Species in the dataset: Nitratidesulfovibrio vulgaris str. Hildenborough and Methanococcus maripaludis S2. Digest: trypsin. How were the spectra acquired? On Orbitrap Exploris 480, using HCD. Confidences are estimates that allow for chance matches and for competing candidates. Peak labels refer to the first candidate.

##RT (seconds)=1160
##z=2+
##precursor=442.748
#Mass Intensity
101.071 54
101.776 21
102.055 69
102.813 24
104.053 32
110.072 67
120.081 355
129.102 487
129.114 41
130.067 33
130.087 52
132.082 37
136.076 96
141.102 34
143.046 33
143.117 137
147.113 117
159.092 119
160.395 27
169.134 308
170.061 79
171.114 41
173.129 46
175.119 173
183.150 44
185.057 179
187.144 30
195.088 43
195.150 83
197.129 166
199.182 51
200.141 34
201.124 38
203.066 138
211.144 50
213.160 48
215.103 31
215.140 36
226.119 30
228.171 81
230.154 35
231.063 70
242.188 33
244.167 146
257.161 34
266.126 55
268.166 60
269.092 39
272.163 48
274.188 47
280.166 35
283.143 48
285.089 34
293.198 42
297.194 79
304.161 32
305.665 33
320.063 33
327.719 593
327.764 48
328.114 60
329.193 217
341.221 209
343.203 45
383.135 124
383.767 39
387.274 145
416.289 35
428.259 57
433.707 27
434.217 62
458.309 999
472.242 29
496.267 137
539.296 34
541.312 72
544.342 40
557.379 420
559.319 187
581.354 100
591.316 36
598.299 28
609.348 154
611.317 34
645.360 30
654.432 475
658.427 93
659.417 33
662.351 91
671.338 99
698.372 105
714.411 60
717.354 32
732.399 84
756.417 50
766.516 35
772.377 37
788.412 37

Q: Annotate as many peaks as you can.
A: y1 = 175.119, y2 = 274.188, y3 = 387.274, y4 = 458.309, y5 = 557.379, y6 = 654.432, y6^2+ = 327.719, b2 = 231.063, b3 = 328.114, y2-NH3 = 257.161, a2 = 203.066, internal PVA = 268.166, R immonium = 129.114

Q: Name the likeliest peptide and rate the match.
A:
* DDPVAIVR	0.99

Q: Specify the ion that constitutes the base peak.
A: The peak at m/z 458.309 belongs to y4, i.e. the last 4 residues (AIVR), charge 1+.

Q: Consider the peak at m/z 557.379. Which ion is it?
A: At m/z 557.379 the ion is y5, which denotes the last 5 residues (VAIVR), charge 1+.

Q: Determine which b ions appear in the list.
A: b2 and b3.

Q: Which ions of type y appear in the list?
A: y1, y2, y3, y4, y5 and y6.